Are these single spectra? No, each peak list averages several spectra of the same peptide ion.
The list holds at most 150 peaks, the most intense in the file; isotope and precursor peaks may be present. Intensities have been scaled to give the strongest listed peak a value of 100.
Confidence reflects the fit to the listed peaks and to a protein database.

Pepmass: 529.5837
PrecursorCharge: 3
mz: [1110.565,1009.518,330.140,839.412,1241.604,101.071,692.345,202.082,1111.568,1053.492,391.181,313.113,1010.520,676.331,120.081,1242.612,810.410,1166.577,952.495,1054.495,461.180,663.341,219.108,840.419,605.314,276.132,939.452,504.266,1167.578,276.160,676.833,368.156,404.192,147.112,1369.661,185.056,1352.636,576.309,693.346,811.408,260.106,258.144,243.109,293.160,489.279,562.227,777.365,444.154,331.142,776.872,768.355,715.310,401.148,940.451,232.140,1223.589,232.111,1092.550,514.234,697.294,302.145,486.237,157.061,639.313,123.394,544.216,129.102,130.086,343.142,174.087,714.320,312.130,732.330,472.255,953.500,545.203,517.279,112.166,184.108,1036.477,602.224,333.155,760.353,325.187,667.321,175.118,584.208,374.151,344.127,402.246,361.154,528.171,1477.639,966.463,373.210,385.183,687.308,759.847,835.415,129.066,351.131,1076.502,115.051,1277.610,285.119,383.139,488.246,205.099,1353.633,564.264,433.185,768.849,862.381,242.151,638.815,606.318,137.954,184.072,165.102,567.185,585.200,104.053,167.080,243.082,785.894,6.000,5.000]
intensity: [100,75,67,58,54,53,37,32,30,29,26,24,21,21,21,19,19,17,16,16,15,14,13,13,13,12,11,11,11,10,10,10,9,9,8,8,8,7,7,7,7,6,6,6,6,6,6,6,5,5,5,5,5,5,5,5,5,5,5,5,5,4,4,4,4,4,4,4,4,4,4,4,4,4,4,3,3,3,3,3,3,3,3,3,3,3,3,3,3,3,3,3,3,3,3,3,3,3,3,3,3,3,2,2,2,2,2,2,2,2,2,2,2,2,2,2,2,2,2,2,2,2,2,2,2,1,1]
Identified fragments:
y1 +K	147.112
y3 +DE	391.181
y4 +I	504.266
y5 +T	605.314
y6 +S	692.345
y7 +F	839.412
y8 +L	952.495
y9 +G	1009.518
y10 +T	1110.565
b2 +SN	202.082
b3 +Q	330.140
y1-18	129.102
y1-17	130.086
y2-18	258.144
y3-17	374.151
y10-18	1092.550
b2-18	184.072
b2-17	185.056
b3-18	312.130
b3-17	313.113
a2	174.087
a3	302.145
int. NQ	243.109
immonium Q	101.071
immonium M	104.053
immonium F	120.081
b3 13C	331.142
y5 13C	606.318
y6 13C	693.346
y7 13C	840.419
y8 13C	953.500
y9 13C	1010.520
y10 13C	1111.568
Interpretation: SNQM(ox)TGLFSTIDEK (almost certain)
PTMs: oxidation on M4 | Calculated mass: 1585.7294 Da | Share of listed intensity explained: 54% | Backbone bonds with an ion: 11 of 13 | Taxon: Escherichia coli | Order not shown by the fragments: S1-N2, D12-E13

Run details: The sample derives from Escherichia coli. How were the ions fragmented? By HCD.